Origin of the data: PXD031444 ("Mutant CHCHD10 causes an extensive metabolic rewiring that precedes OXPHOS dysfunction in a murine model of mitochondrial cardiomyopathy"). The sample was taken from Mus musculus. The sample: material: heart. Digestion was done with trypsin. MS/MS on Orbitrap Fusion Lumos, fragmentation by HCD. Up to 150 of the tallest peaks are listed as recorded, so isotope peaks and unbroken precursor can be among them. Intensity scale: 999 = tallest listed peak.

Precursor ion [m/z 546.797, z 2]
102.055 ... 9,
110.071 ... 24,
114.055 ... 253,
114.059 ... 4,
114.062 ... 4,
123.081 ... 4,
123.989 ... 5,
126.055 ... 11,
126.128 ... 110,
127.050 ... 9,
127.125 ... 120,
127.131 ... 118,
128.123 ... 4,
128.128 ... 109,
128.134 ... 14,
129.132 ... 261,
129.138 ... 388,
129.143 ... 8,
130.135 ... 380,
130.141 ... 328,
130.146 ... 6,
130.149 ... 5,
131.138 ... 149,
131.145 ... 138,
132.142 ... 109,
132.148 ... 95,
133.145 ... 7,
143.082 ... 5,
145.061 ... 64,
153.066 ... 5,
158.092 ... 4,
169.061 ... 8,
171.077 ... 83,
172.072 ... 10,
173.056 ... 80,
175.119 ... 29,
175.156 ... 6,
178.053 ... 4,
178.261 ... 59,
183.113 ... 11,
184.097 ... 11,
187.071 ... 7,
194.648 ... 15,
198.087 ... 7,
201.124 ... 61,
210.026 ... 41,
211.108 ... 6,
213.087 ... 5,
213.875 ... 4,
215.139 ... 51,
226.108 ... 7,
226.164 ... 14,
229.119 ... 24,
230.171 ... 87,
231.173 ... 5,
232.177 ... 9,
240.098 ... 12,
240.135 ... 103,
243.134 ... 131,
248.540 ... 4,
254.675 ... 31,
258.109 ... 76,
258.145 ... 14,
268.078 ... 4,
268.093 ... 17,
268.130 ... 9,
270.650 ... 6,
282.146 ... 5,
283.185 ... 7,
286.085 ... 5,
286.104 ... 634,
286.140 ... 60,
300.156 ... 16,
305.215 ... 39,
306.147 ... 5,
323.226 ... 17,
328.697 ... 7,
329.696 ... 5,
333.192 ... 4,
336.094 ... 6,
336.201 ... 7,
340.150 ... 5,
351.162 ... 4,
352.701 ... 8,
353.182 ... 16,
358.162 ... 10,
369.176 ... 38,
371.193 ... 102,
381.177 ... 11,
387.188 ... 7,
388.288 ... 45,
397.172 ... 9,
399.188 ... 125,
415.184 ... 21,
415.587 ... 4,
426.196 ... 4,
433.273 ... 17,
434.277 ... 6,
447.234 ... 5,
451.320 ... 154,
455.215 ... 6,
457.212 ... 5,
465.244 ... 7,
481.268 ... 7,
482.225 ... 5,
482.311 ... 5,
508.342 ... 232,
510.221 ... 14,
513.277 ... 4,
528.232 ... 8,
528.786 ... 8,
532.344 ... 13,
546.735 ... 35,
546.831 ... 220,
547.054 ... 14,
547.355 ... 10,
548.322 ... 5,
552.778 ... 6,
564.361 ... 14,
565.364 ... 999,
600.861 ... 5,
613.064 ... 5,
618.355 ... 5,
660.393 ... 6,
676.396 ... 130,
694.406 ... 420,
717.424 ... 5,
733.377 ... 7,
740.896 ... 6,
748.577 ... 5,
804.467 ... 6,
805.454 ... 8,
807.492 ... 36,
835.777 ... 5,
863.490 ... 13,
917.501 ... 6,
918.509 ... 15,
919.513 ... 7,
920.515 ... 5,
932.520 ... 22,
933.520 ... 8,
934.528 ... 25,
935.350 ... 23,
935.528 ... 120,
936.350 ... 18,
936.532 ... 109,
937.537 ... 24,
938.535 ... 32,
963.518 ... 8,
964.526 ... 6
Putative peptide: (ac)-AGDLEGGK(tmtpro)
Confidence in the match: 0.99
Molecular formula: C40[13C]7H78N10[15N]2O17
Calculated mass: 1091.5783 Da
Bonds covered: 7 of 7
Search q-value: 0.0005
Protein match: COMM domain-containing protein 1 (Commd1, Q8K4M5)
Species: Mus musculus
Matched peaks: 451.320 [y1], 508.342 [y2], 565.364 [y3], 694.406 [y4], 807.492 [y5], 114.055 [b1], 171.077 [b2], 286.104 [b3], 399.188 [b4], 528.232 [b5], 547.355 [y3-H2O], 676.396 [y4-H2O], 481.268 [y7-H2O++], 153.066 [b2-H2O], 268.093 [b3-H2O], 381.177 [b4-H2O], 510.221 [b5-H2O], 143.082 [a2], 258.109 [a3], 371.193 [a4], 145.061 [int(GD-CO)], 169.061 [int(EG-H2O)], 173.056 [int(GD)], 187.071 [int(EG)], 201.124 [int(DL-CO)], 215.139 [int(LE-CO)], 229.119 [int(DL)], 243.134 [int(LE)], 282.146 [int(LEG-H2O)], 286.140 [int(GDL)], 300.156 [int(LEG)], 340.150 [int(DLE-H2O)], 358.162 [int(DLE)], 415.184 [int(GDLE)], 102.055 [E immonium], 305.215 [cleaved tag], 126.128 [reporter], 127.125 [reporter], 127.131 [reporter], 128.123 [reporter], 128.128 [reporter], 128.134 [reporter], 129.132 [reporter], 129.138 [reporter], 129.143 [reporter], 130.135 [reporter], 130.141 [reporter], 130.146 [reporter], 131.138 [reporter], 131.145 [reporter], 132.142 [reporter], 132.148 [reporter], 133.145 [reporter]